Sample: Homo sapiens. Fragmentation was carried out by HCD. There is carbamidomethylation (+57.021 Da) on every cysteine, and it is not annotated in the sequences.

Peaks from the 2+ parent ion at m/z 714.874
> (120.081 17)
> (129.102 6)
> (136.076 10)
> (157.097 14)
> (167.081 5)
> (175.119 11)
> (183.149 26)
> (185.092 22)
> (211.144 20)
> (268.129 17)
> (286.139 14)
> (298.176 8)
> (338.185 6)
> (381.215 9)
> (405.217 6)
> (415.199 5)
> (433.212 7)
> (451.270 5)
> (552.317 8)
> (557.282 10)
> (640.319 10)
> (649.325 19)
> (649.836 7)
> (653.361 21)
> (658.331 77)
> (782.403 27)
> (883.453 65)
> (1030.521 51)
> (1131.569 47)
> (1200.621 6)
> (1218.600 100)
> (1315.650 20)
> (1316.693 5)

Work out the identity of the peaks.
y_10 at 1218.600; y_11(2+) at 658.331; y_7 at 883.453; y_8 at 1030.521; y_9 at 1131.569; y_6 at 782.403; a_2 at 183.149; int(PS) at 185.092; y_5 at 653.361; b_2 at 211.144; y_11 at 1315.650; y_11-H2O(2+) at 649.325; int(PST-H2O) at 268.129; immonium F at 120.081; int(PS-CO) at 157.097; int(PST) at 286.139; y_1 at 175.119; y_9-H2O(2+) at 557.282; immonium Y at 136.076; b_4-H2O at 381.215; b_3 at 298.176; y_4 at 552.317; y_2 at 338.185; y_3 at 451.270; int(PS-H2O) at 167.081

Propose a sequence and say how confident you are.
1) LPSTFTETTLYR [0.99]